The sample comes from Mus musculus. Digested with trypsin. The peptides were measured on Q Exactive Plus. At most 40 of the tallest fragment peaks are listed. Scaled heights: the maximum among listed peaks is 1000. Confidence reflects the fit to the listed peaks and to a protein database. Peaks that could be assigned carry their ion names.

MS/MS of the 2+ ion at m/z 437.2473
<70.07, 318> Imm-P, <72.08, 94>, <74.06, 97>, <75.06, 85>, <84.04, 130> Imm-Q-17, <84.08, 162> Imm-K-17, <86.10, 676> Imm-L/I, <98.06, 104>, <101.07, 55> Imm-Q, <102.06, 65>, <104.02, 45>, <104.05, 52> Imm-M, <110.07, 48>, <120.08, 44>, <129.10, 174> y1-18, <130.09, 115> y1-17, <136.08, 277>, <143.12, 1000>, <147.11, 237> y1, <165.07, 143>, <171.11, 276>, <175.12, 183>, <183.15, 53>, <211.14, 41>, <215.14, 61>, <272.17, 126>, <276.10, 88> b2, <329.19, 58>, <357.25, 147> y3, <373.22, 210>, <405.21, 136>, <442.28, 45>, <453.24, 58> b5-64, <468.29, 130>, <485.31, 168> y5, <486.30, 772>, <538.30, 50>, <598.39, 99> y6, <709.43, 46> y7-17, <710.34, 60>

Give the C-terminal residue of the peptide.
Lysine [K].

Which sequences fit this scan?
M[+15.9949]QIGAPIK
Est. probability: 0.99

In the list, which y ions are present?
y1, y3, y5 and y6.

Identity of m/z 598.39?
The m/z 598.39 peak is y6, meaning the last 6 residues (IGAPIK), charge 1+.